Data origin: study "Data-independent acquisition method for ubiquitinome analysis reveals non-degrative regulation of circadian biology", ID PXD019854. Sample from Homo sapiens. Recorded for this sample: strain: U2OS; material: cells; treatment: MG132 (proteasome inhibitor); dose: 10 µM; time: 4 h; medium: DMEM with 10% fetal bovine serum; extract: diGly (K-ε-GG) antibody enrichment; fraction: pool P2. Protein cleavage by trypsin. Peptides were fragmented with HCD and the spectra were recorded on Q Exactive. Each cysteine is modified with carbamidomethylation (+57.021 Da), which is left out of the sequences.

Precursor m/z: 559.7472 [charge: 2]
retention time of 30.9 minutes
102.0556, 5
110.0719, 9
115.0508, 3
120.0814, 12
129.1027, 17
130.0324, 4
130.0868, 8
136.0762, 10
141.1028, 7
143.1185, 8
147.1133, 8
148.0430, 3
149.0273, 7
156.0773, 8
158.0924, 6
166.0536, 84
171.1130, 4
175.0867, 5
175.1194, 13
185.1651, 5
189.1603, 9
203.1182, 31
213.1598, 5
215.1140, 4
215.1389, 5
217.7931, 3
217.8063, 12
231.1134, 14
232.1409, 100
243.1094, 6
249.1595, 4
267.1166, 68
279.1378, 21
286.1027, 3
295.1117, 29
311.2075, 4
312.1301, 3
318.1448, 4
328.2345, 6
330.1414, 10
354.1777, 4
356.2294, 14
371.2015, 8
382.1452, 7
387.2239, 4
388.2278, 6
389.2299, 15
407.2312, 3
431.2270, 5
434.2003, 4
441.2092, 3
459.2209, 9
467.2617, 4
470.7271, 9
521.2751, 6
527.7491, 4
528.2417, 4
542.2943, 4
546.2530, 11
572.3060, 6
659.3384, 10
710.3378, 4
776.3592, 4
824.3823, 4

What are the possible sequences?
M[Oxidation]FSSEK[GG]IM[Oxidation]
Reliability: secure, 99%
Lower-ranked matches: none close

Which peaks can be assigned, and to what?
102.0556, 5 immonium E
110.0719, 9 ?
115.0508, 3 ?
120.0814, 12 immonium F
129.1027, 17 ?
130.0324, 4 ?
130.0868, 8 ?
136.0762, 10 ?
141.1028, 7 ?
143.1185, 8 ?
147.1133, 8 ?
148.0430, 3 y1-H2O
149.0273, 7 ?
156.0773, 8 ?
158.0924, 6 ?
166.0536, 84 y1
171.1130, 4 ?
175.0867, 5 ?
175.1194, 13 ?
185.1651, 5 ?
189.1603, 9 ?
203.1182, 31 ?
213.1598, 5 ?
215.1140, 4 ?
215.1389, 5 y2-CH4SO
217.7931, 3 ?
217.8063, 12 ?
231.1134, 14 b2-CH4SO
232.1409, 100 ?
243.1094, 6 ?
249.1595, 4 ?
267.1166, 68 a2
279.1378, 21 y2
286.1027, 3 ?
295.1117, 29 b2
311.2075, 4 ?
312.1301, 3 ?
318.1448, 4 b3-CH4SO
328.2345, 6 ?
330.1414, 10 ?
354.1777, 4 ?
356.2294, 14 ?
371.2015, 8 ?
382.1452, 7 b3
387.2239, 4 ?
388.2278, 6 ?
389.2299, 15 ?
407.2312, 3 ?
431.2270, 5 ?
434.2003, 4 ?
441.2092, 3 internal SEK[GG]-H2O
459.2209, 9 internal SEK[GG]
467.2617, 4 ?
470.7271, 9 ?
521.2751, 6 y3
527.7491, 4 precursor-CH4SO^2+
528.2417, 4 ?
542.2943, 4 ?
546.2530, 11 internal SSEK[GG]
572.3060, 6 internal SEK[GG]I
659.3384, 10 ?
710.3378, 4 ?
776.3592, 4 b6-CH4SO
824.3823, 4 y6

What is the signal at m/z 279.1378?
m/z: 279.1378 | Ion: y2 | Description: the last 2 residues (IM), charge 1+

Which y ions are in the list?
y1, y2, y3 and y6.

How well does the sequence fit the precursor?
Since the calculated m/z is 559.7465, the error works out to +1.3 ppm.

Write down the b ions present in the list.
b2 and b3.